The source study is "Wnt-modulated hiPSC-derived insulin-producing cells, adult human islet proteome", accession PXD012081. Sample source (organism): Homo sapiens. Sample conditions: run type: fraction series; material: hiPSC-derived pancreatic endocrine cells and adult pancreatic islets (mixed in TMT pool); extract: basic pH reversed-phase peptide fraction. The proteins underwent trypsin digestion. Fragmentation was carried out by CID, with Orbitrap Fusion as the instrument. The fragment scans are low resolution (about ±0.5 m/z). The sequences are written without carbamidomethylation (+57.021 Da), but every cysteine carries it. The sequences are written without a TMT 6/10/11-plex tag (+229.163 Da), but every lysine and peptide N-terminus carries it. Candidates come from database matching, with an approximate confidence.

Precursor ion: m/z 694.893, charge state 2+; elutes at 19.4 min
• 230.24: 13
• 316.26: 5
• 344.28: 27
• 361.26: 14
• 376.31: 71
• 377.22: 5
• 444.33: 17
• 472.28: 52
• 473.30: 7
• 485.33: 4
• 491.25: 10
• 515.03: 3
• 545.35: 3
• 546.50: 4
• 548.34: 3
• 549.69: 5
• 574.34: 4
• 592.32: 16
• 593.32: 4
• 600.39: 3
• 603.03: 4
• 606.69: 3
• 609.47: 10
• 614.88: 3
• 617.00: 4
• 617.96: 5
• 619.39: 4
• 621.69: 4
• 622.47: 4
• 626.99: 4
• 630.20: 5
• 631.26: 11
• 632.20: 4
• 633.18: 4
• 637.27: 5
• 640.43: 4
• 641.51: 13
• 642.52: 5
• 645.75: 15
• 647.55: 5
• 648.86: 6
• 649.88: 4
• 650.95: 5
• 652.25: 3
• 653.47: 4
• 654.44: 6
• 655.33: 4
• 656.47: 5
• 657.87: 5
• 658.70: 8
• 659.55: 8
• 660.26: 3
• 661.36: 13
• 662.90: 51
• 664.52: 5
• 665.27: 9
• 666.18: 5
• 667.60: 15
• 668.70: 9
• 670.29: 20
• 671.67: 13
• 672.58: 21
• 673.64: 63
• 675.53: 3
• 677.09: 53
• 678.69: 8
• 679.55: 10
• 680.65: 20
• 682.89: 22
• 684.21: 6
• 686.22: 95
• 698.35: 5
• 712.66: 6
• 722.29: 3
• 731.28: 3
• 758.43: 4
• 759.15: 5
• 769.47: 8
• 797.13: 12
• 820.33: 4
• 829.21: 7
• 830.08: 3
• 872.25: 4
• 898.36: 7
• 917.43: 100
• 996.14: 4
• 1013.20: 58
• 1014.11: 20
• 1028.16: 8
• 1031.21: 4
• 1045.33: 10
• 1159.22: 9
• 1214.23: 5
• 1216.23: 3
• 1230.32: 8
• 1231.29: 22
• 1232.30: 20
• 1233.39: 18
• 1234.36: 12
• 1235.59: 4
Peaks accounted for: 376.31 [y1 +K], 491.25 [y2 +D], 592.32 [y3 +T], 820.33 [y5 +EV], 917.43 [y6 +P], 1045.33 [y7 +Q], 344.28 [b1 +N], 472.28 [b2 +Q], 698.35 [b4 +PE], 898.36 [b6 +VT], 574.34 [y3-18], 316.26 [a1], 444.33 [a2], 769.47 [a5], 686.22 [prec-18(2+)], 377.22 [y1+i], 593.32 [y3+i]
Proposed sequence: NQPEVTDK
Probability: 0.99
Mods: only the fixed ones
Theoretical neutral mass: 1387.7713 Da
Explained intensity: 35%
Bond coverage: 7 of 7
Source protein: Extracellular matrix organizing protein FRAS1 (FRAS1, Q86XX4)
Precursor neutral mass: 1387.771 Da